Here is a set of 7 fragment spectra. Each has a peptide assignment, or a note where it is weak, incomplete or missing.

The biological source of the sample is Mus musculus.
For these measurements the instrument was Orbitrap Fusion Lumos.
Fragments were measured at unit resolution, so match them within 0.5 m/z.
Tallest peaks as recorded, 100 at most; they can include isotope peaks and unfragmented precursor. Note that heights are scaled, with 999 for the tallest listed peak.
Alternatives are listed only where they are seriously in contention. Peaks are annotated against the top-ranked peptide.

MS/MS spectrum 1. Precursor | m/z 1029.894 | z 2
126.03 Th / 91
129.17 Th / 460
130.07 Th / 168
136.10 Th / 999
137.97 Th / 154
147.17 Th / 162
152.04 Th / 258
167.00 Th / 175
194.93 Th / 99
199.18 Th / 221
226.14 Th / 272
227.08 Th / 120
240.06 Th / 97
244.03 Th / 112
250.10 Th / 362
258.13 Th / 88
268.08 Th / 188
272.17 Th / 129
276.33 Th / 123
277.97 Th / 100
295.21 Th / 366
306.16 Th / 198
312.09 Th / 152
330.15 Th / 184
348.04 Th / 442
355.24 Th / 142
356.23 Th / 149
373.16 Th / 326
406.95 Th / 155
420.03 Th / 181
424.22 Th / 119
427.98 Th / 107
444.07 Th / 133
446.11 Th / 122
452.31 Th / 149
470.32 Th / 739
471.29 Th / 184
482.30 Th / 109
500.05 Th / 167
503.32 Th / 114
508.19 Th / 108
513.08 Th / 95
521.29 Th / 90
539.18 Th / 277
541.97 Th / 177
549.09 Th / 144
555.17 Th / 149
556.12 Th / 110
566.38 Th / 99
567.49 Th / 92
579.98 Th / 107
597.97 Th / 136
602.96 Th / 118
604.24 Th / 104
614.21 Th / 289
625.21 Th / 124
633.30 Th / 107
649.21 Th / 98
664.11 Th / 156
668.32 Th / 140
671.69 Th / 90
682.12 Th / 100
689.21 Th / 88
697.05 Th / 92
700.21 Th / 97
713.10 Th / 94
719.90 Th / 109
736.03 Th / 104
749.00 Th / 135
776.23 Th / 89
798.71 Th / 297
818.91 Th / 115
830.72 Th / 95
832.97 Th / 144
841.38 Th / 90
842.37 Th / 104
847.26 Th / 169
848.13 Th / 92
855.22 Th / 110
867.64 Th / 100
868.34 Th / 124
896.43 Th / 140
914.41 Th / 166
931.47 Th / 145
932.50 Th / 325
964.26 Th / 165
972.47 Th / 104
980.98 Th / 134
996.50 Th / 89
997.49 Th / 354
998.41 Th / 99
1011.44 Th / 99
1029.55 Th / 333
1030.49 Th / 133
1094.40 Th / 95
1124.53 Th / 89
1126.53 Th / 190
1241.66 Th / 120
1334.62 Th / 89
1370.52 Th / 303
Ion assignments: 147.17 is y1+, 276.33 is y2+, 373.16 is y3+, 470.32 is y4+, 199.18 is b2+, 964.26 is b8+, 129.17 is y1-H2O+, 355.24 is y3-H2O+, 356.23 is y3-NH3+, 452.31 is y4-H2O+, 668.32 is y6-H3PO4+, 868.34 is y8-H3PO4+, 997.49 is y9-H3PO4+, 1241.66 is y11-H3PO4+, 1370.52 is y12-H3PO4+, 268.08 is b3-H3PO4+, 348.04 is b3-H2O+, 1124.53 is b10-H3PO4+, 980.98 is precursor-H3PO4++, 471.29 is y4+ M+1, 998.41 is y9-H3PO4+ M+1
ID: TPS[+79.9663]PKEEDEEAES[+79.9663]PPEK
Confidence: 0.90
Also possible: T[+79.9663]PSPKEEDEEAES[+79.9663]PPEK [0.10]
Localization is not certain.
Molecular formula: C79H125N19O41P2
Monoisotopic mass: 2057.7756 Da
Precursor neutral mass: 2057.773 Da
Order not fixed by the main ion series: T1-P2, S3-D8, E9-S13

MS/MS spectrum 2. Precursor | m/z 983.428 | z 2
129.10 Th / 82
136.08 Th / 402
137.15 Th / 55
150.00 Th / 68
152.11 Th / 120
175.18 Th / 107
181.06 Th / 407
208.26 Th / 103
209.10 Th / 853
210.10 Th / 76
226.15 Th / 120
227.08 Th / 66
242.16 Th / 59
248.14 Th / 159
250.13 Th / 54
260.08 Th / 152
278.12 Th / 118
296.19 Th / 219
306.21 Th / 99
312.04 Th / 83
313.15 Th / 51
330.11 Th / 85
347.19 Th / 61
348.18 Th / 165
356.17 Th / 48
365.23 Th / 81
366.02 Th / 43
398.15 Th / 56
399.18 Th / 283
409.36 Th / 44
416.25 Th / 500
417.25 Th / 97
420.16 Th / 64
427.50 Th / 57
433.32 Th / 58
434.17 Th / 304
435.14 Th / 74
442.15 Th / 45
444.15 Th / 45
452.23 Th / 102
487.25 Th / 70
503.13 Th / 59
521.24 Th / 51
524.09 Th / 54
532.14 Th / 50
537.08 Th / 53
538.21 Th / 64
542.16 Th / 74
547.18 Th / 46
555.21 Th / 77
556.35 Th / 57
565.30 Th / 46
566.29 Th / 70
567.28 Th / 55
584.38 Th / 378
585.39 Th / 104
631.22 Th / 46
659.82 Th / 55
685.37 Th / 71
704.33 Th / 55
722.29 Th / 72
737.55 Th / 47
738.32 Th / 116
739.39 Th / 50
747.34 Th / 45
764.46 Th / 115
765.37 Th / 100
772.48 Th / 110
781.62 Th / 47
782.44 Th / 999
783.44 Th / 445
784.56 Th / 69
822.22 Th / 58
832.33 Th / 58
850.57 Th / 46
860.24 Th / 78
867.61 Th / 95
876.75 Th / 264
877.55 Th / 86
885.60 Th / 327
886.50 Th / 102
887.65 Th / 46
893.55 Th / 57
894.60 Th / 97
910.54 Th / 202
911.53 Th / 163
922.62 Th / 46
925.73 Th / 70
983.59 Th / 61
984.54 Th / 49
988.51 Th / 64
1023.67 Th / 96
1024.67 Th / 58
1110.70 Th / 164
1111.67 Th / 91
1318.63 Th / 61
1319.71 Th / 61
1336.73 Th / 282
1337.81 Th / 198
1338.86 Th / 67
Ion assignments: 175.18 is y1+, 416.25 is y4+, 487.25 is y5+, 584.38 is y6+, 685.37 is y7+, 782.44 is y8+, 910.54 is y9+, 1023.67 is y10+, 1110.70 is y11+, 1336.73 is y13+, 209.10 is b2+, 296.19 is b3+, 398.15 is y4-H2O+, 399.18 is y4-NH3+, 566.29 is y6-H2O+, 764.46 is y8-H2O+, 893.55 is y9-NH3+, 278.12 is b3-H2O+, 365.23 is b4-H3PO4+, 532.14 is b5-H3PO4+, 181.06 is a2+, 417.25 is y4+ M+1, 585.39 is y6+ M+1, 783.44 is y8+ M+1, 1024.67 is y10+ M+1, 1111.67 is y11+ M+1, 1337.81 is y13+ M+1
ID: HASS[+79.9663]S[+79.9663]PESLKPTPAPGSR
Confidence: 0.85
Also possible: HAS[+79.9663]SS[+79.9663]PESLKPTPAPGSR [0.10]
Localization is not certain.
Molecular formula: C76H126N24O33P2
Monoisotopic mass: 1964.8394 Da
Precursor neutral mass: 1964.841 Da
Order not fixed by the main ion series: H1-A2, P6-E7, P15-S17

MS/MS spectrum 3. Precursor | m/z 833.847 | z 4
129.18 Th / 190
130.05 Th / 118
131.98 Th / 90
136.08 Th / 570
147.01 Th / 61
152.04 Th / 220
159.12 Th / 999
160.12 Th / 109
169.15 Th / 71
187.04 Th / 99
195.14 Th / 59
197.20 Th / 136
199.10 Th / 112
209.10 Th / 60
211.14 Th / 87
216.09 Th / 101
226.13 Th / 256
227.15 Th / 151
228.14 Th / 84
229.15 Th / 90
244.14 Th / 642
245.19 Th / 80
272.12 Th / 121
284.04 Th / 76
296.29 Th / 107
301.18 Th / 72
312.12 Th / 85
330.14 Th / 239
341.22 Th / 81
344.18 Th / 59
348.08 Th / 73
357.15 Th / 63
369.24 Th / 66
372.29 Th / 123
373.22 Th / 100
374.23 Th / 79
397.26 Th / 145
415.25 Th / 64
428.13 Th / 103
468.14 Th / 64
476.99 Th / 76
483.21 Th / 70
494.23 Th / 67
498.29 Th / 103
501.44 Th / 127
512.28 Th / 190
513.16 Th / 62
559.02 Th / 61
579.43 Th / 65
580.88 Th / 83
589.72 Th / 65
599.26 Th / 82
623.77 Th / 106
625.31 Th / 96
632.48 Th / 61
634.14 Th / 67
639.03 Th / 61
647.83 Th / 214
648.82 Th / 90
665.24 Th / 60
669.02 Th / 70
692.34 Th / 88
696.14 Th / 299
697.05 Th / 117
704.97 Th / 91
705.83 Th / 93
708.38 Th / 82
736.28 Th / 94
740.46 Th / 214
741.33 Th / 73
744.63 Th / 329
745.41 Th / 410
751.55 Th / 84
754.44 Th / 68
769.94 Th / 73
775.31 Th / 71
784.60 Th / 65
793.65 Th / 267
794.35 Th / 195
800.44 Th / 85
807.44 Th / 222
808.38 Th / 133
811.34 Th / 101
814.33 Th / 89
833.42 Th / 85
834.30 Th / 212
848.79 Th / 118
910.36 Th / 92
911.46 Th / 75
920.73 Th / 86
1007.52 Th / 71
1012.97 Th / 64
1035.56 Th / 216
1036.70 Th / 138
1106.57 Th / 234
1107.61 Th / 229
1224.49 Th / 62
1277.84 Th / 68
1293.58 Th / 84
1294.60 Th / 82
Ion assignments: 147.01 is y1+, 244.14 is y2+, 372.29 is y3+, 501.44 is y4+, 745.41 is y6+, 197.20 is b2+, 296.29 is b3+, 579.43 is b6+, 692.34 is b7+, 807.44 is b8+, 1035.56 is b10+, 1106.57 is b11+, 226.13 is y2-H2O+, 814.33 is y7-H3PO4+, 751.55 is b14-H2O++, 169.15 is a2+, 159.12 is imm W, 808.38 is b8+ M+1, 1036.70 is b10+ M+1
ID: VPVPEGLDLDAWINEPPS[+79.9663]DS[+79.9663]ES[+79.9663]EDEKPK
Confidence: 0.99
Molecular formula: C135H209N32O60P3
Monoisotopic mass: 3331.3500 Da
Precursor neutral mass: 3331.359 Da
Order not fixed by the main ion series: V1-P2, P4-G6, L9-D10, W12-S22, E23-D24

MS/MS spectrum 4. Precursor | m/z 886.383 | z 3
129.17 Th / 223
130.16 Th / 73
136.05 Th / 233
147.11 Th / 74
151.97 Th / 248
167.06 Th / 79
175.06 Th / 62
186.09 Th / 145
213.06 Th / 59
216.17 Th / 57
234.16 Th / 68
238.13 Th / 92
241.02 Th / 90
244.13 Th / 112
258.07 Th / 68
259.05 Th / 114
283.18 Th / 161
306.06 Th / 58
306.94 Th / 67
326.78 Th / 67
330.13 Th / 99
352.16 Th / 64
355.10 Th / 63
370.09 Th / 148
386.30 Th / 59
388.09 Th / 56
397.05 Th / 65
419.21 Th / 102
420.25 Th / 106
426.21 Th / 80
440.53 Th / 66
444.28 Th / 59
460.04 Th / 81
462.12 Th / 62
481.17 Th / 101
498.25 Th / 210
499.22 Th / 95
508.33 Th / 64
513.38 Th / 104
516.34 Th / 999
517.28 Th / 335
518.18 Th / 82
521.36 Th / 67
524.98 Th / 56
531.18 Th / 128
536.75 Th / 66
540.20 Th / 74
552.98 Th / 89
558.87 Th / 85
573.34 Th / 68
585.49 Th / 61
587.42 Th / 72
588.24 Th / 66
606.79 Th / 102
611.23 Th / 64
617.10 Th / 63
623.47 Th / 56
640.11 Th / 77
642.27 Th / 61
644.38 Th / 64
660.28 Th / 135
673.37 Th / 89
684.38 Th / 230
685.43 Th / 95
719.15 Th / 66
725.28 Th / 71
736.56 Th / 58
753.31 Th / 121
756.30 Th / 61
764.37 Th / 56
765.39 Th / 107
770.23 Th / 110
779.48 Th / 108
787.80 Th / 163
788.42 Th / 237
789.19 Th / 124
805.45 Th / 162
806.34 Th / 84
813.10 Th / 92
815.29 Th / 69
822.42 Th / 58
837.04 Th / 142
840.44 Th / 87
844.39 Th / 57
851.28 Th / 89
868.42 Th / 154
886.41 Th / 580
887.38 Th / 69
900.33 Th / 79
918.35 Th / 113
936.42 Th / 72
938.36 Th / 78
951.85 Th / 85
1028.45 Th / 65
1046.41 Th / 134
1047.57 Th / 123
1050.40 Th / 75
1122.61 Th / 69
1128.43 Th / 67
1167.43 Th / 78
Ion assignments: no ion series assigned
ID: not identified
Precursor neutral mass: 2656.127 Da

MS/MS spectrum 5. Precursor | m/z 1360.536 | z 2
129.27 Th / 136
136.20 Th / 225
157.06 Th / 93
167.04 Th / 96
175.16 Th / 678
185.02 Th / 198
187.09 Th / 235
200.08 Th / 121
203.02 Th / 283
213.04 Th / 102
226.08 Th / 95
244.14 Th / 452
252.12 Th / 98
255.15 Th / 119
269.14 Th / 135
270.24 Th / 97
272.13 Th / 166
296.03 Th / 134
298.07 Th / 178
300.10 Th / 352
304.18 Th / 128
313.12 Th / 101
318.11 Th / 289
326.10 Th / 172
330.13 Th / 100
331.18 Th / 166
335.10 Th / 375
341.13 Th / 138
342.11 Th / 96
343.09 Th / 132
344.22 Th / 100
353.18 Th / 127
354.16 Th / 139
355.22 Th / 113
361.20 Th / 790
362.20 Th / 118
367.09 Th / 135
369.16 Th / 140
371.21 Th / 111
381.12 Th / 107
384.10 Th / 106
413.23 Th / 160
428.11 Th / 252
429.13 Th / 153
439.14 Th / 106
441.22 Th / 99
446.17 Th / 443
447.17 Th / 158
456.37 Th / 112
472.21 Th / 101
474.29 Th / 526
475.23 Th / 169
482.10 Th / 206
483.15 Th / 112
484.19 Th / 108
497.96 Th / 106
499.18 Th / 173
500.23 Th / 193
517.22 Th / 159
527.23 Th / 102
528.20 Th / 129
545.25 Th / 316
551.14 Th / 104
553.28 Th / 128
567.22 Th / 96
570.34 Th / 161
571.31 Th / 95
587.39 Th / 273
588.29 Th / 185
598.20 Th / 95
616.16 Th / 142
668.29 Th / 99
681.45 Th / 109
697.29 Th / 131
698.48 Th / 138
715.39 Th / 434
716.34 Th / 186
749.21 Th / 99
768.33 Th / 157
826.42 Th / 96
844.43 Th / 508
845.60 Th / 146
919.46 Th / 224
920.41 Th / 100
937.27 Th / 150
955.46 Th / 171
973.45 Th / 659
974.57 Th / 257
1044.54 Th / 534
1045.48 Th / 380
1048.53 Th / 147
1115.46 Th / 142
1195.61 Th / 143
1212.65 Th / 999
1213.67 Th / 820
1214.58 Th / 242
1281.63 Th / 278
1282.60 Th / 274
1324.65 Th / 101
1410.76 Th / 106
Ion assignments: 175.16 is y1+, 304.18 is y2+, 361.20 is y3+, 474.29 is y4+, 587.39 is y5+, 715.39 is y6+, 844.43 is y7+, 973.45 is y8+, 1044.54 is y9+, 1115.46 is y10+, 1212.65 is y11+, 203.02 is b2+, 318.11 is b3+, 446.17 is b4+, 545.25 is b5+, 616.16 is b6+, 570.34 is y5-NH3+, 826.42 is y7-H2O+, 955.46 is y8-H2O+, 1195.61 is y11-NH3+, 1281.63 is y12-H3PO4+, 1410.76 is y13-H3PO4+, 185.02 is b2-H2O+, 300.10 is b3-H2O+, 428.11 is b4-H2O+, 527.23 is b5-H2O+, 528.20 is b5-NH3+, 598.20 is b6-H2O+, 517.22 is a5+, 362.20 is y3+ M+1, 447.17 is b4+ M+1, 475.23 is y4+ M+1, 845.60 is y7+ M+1, 974.57 is y8+ M+1, 1045.48 is y9+ M+1, 1213.67 is y11+ M+1, 1282.60 is y12-H3PO4+ M+1
ID: DSDQVAQS[+79.9663]DGEES[+79.9663]PAAEEQLLGER
Confidence: 0.99
Molecular formula: C102H164N30O53P2
Monoisotopic mass: 2719.0535 Da
Precursor neutral mass: 2719.057 Da
Order not fixed by the main ion series: D1-S2, Q7-S13

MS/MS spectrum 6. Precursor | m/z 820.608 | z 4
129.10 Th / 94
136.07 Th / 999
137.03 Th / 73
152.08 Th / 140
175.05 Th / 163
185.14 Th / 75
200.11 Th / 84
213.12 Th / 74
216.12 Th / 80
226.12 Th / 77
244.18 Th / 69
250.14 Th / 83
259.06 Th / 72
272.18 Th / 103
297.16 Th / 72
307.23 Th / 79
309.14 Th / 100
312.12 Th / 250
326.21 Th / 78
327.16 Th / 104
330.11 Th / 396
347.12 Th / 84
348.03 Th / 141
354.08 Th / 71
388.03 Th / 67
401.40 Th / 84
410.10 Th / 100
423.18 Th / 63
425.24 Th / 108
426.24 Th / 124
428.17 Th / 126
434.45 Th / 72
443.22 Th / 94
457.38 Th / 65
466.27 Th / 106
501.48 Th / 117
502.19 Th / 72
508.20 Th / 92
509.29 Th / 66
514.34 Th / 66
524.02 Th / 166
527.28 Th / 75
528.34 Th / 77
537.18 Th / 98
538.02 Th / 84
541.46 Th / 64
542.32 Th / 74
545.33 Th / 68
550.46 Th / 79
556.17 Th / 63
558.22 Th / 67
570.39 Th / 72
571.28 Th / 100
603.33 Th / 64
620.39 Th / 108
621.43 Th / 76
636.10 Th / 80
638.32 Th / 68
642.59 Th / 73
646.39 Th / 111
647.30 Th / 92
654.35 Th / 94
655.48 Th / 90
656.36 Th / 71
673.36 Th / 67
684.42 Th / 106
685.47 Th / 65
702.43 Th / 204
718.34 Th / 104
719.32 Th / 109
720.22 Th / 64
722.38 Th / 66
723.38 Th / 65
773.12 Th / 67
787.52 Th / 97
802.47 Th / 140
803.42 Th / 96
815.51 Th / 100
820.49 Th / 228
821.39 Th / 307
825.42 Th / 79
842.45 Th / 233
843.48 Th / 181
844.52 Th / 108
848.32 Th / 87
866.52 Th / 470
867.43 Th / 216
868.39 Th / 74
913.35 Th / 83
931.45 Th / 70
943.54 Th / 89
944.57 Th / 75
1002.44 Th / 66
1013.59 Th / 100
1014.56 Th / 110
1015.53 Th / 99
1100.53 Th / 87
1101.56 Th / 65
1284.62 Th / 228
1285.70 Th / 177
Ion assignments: 175.05 is y1+, 312.12 is y2+, 570.39 is y4+, 866.52 is y7+, 1013.59 is y8+, 1100.53 is y9+, 1284.62 is y11+, 825.42 is y14++, 216.12 is b2+, 443.22 is b4+, 673.36 is b6+, 802.47 is b7+, 931.45 is b8+, 1002.44 is b9+, 787.52 is b15++, 423.18 is y3-H2O+, 684.42 is y12-H3PO4++, 326.21 is b3-H2O+, 327.16 is b3-NH3+, 425.24 is b4-H2O+, 426.24 is b4-NH3+, 527.28 is b5-NH3+, 913.35 is b8-H2O+, 867.43 is y7+ M+1, 1101.56 is y9+ M+1, 1285.70 is y11+ M+1
ID: QSQVTEEEAAAAQTEGPST[+79.9663]PSSFPAQEEHR
Confidence: 0.85
Also possible: QSQVTEEEAAAAQTEGPS[+79.9663]TPSSFPAQEEHR [0.10]
Localization is not certain.
Molecular formula: C132H204N39O57P
Monoisotopic mass: 3278.4001 Da
Precursor neutral mass: 3278.403 Da
Order not fixed by the main ion series: Q1-S2, Q3-V4, T5-E6, A10-E15, P17-T19, P20-S21, P24-Q26

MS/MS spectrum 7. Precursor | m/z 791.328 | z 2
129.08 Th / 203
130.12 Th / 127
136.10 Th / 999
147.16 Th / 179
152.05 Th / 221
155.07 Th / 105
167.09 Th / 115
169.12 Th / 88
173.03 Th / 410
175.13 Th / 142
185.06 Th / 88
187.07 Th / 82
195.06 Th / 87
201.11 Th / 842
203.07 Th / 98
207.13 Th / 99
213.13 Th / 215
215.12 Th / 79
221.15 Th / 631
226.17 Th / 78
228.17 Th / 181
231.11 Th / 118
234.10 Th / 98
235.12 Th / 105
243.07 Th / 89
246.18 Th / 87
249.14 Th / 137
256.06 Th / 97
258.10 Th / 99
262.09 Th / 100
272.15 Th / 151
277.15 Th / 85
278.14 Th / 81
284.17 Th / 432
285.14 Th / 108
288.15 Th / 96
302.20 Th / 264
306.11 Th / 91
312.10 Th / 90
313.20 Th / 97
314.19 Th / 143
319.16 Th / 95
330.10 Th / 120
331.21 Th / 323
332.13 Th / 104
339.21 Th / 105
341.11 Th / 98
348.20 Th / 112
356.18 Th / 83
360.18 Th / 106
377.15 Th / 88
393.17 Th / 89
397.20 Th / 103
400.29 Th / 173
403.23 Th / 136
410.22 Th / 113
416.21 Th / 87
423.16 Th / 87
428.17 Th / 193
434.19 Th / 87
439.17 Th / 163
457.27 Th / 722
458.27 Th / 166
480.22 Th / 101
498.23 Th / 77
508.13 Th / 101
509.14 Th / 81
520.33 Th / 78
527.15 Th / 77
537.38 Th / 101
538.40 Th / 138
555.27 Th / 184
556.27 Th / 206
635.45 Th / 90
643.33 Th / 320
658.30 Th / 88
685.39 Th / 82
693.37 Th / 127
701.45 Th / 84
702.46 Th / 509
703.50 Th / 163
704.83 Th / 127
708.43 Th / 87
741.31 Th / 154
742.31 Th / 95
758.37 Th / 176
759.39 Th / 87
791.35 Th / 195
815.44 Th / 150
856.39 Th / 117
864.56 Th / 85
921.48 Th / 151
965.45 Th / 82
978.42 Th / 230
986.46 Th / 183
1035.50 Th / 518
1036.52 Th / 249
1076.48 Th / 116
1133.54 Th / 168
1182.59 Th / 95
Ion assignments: 147.16 is y1+, 234.10 is y2+, 331.21 is y3+, 498.23 is y4+, 555.27 is y5+, 741.31 is y7+, 856.39 is y8+, 1076.48 is y10+, 1133.54 is y11+, 201.11 is b2+, 302.20 is b3+, 313.20 is y3-H2O+, 314.19 is y3-NH3+, 400.29 is y4-H3PO4+, 480.22 is y4-H2O+, 457.27 is y5-H3PO4+, 556.27 is y6-H3PO4+, 643.33 is y7-H3PO4+, 758.37 is y8-H3PO4+, 921.48 is y9-H3PO4+, 978.42 is y10-H3PO4+, 1035.50 is y11-H3PO4+, 1182.59 is y12-H3PO4+, 284.17 is b3-H2O+, 173.03 is a2+, 136.10 is imm Y, 458.27 is y5-H3PO4+ M+1, 742.31 is y7+ M+1, 759.39 is y8-H3PO4+ M+1, 1036.52 is y11-H3PO4+ M+1
ID: AETFGGYDSVGS[+79.9663]PSK
Confidence: 0.98
Molecular formula: C65H97N16O28P
Monoisotopic mass: 1580.6396 Da
Precursor neutral mass: 1580.641 Da
Order not fixed by the main ion series: A1-E2, G6-Y7, S9-V10